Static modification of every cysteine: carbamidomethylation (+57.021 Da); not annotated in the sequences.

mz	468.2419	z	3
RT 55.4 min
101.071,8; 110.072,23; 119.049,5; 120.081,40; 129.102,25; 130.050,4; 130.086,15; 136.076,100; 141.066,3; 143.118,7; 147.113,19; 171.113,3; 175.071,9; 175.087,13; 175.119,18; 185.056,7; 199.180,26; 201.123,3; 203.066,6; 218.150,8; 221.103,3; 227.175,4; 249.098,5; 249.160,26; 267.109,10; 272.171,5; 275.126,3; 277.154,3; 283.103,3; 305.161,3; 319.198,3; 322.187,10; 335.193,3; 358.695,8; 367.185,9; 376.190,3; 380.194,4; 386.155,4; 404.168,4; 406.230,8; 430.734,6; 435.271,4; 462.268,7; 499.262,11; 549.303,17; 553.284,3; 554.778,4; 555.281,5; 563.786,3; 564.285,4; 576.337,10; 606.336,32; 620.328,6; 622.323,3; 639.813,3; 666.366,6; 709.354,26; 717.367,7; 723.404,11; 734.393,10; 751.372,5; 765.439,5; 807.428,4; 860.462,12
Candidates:
1) YLEHHFGISTAK [0.99]
Elemental formula: C65H95N17O18; Theoretical neutral mass: 1401.7041 Da; Backbone bonds with an ion: 10 of 11; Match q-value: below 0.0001; Protein match: Solute carrier organic anion transporter family member 1A6 (Slco1a6, Q99J94); Protein positions: 342-353; Protein's organism: Mus musculus; Neutral mass: 1401.704 Da; Order not shown by the fragments: G7-I8
Peak annotations: 136.076 = Imm-Y, 120.081 = Imm-F, 249.160 = a2, 129.102 = y1-H2O, 110.072 = Imm-H, 147.113 = y1, 130.086 = y1-NH3, 860.462 = y8, 723.404 = y7, 499.262 = y9++, 576.337 = y6, 267.109 = int(EH), 406.230 = y4, 218.150 = y2, 143.118 = int(GI-CO), 430.734 = y8++, 620.328 = y11++, 249.098 = int(EH-H2O), 555.281 = y10-H2O++ 13C, 380.194 = int(LEH), 554.778 = y10-H2O++, 386.155 = int(EHH-H2O), 404.168 = int(EHH), 564.285 = y10++ 13C, 277.154 = b2, 563.786 = y10++, 201.123 = y2-NH3, 171.113 = int(GI), 275.126 = int(HH), 319.198 = y3, 376.190 = y10+++

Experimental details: This sample is of Mus musculus origin. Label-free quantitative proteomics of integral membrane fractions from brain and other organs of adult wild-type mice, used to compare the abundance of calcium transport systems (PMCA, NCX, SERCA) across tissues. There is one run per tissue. enzyme=trypsin.